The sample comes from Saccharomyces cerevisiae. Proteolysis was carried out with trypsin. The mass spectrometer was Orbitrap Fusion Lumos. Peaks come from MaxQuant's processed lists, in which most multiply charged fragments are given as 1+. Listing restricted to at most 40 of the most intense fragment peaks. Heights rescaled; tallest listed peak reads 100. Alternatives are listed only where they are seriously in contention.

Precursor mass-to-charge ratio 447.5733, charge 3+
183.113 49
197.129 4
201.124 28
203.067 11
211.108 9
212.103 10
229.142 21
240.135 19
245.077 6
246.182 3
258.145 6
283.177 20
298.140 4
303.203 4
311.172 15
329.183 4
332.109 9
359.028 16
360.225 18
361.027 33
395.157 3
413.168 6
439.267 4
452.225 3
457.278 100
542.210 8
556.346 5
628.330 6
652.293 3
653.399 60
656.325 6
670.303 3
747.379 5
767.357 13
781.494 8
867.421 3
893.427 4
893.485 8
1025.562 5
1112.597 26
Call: EVSDEKPVPGGVK
How sure: 0.99
Next best: none
Formula: C58H97N15O21
Calculated monoisotopic mass: 1339.6983 Da
Precursor error: -0.2 ppm
Matched intensity: 70%
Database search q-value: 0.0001
Source protein: UBP3-associated protein BRE5 (BRE5, P53741)
Position in protein: 299-311
Organism: Saccharomyces cerevisiae
Observed mass: 1339.698 Da
Residues the ladder does not order: E1-V2, D4-E5, V12-K13
Ion assignments:
- 197.13: internal-PV
- 201.12: a2
- 203.07: internal-SD
- 211.11: b2-H2O
- 212.10: internal-PGG
- 229.14: y5++
- 240.14: internal-EK-H2O
- 245.08: internal-DE
- 246.18: y2
- 258.15: internal-EK
- 298.14: b3-H2O
- 303.20: y3
- 311.17: internal-VPGG
- 332.11: internal-SDE
- 360.23: y4
- 413.17: b4-H2O
- 457.28: y5
- 542.21: b5-H2O
- 556.35: y6
- 653.40: y7
- 670.30: b6-H2O
- 767.36: b7-H2O
- 781.49: y8
- 1025.56: y10
- 1112.60: y11